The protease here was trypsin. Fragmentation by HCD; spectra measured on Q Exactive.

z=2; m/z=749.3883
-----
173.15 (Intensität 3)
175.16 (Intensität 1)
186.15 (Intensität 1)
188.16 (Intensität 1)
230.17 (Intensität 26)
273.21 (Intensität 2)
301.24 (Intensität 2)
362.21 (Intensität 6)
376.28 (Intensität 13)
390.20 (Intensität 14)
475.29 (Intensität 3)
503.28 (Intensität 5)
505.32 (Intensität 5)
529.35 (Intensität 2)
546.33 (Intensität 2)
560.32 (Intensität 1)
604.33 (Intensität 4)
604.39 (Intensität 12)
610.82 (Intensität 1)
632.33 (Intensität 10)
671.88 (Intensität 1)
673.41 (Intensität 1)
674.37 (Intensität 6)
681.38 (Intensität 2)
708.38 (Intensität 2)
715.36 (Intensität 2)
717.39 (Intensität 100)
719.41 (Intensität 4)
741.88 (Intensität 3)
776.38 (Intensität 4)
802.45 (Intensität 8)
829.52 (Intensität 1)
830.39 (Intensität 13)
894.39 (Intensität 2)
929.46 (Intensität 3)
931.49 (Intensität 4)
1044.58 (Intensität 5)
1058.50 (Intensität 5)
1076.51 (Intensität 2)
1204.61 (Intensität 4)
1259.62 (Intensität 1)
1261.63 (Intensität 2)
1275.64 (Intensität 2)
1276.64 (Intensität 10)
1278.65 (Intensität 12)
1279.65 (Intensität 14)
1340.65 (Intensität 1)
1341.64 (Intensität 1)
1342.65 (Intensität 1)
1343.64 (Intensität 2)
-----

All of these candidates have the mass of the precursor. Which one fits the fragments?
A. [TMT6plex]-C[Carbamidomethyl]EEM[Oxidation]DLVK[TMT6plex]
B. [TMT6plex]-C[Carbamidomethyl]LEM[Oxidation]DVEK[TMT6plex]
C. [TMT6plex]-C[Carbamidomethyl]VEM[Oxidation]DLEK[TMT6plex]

The answer is B.

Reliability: high
Fragment matches: 717.39 = precursor-CH4SO++ | 230.17 = whole tag | 390.20 = b1+ | 830.39 = b5-CH4SO+ | 376.28 = y1+ | 604.39 = y3+ | 632.33 = b3+ | 802.45 = y5-CH4SO+ | 362.21 = a1+ | 503.28 = b2+ | 505.32 = y2+ | 1058.50 = b7-CH4SO+ | 1044.58 = y7-CH4SO+ | 604.33 = a3+ | 931.49 = y6-CH4SO+ | 719.41 = y4+ | 475.29 = a2+ | 929.46 = b6-CH4SO+ | 894.39 = b5+ | 715.36 = b4-CH4SO+